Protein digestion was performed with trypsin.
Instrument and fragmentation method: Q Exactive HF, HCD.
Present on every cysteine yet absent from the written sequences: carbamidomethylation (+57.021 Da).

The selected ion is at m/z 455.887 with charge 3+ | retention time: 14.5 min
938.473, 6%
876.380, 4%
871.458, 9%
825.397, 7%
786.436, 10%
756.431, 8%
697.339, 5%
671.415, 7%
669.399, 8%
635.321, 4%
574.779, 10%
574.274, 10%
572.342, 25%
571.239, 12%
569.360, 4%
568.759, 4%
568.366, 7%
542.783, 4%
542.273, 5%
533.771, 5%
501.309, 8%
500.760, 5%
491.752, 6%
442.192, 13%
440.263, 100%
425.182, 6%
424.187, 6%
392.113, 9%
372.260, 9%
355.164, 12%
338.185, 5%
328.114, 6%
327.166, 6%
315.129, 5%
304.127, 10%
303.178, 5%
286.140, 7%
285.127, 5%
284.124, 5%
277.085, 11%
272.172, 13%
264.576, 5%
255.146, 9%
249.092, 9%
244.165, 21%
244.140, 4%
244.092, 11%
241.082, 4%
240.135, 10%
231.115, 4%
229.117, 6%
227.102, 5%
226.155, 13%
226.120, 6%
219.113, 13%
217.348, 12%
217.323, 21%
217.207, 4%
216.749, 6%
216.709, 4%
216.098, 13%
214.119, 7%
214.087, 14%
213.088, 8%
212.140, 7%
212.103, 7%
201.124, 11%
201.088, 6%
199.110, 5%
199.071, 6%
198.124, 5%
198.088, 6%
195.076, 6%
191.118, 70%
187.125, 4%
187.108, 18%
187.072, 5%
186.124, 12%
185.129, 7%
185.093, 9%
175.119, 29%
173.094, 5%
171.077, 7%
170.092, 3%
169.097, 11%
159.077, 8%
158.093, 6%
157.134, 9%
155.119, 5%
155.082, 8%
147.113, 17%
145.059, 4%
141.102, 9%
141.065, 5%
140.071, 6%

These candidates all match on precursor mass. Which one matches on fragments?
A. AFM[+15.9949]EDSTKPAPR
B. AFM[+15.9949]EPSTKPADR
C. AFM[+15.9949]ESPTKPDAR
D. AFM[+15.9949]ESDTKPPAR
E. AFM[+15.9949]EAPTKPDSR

A fits best.

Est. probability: 99%
Assigned peaks:
* 440.263 = y4
* 191.118 = a2
* 175.119 = y1
* 272.172 = y2
* 219.113 = b2
* 574.779 = y10++ 13C
* 574.274 = y10++
* 392.113 = int. M[+15.9949]ED
* 871.458 = y8
* 255.146 = y2-NH3
* 756.431 = y7
* 669.399 = y6
* 568.366 = y5
* 158.093 = y1-NH3
* 491.752 = y9-H2O++
* 542.273 = y10-CH4SO++
* 500.760 = y9++